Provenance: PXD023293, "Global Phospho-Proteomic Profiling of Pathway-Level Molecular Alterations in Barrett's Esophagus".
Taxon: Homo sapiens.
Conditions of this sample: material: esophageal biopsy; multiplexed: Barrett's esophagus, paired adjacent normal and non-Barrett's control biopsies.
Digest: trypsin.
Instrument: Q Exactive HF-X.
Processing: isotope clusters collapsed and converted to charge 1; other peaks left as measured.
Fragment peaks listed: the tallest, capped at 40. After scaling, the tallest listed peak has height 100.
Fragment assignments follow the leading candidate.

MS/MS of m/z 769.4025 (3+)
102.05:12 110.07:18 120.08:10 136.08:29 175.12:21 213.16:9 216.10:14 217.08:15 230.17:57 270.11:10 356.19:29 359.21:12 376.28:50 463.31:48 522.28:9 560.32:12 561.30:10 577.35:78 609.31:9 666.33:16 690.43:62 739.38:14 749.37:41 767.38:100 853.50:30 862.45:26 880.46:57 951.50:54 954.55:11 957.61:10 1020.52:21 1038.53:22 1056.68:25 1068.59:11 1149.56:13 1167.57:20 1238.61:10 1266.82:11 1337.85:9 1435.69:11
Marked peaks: y1 +K[TMT6plex] (376.28), y2 +S (463.31), y3 +N (577.35), y4 +L (690.43), y5 +Y (853.50), y6 +T (954.55), y7 +N (1068.59), b1 +[TMT6plex]-E (359.21), b2 +Y (522.28), b3 +S (609.31), b4 +G (666.33), b5 +T (767.38), b6 +I (880.46), b7 +A (951.50), b8 +S (1038.53), b9 +E (1167.57), b10 +A (1238.61), y3-NH3 (560.32), b5-H2O (749.37), b6-H2O (862.45), b8-H2O (1020.52), b9-H2O (1149.56), b12-H2O (1435.69), a5 (739.38), internal NT (216.10), internal SE (217.08), E immonium (102.05), Y immonium (136.08), intact tag (230.17)
Rank 1: [TMT6plex]-EYSGTIASEANTYLNSK[TMT6plex] (99%)
Modified residues: a TMT 6/10/11-plex tag on the N-terminus and a TMT 6/10/11-plex tag on K17
Elemental formula: C95[13C]8H162N22[15N]2O35
Calculated mass: 2305.1844 Da
Mass error: +0.6 ppm
Bond coverage: 16 of 16
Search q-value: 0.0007
From protein: Apolipoprotein B-100 (APOB, P04114)
Neutral mass: 2305.186 Da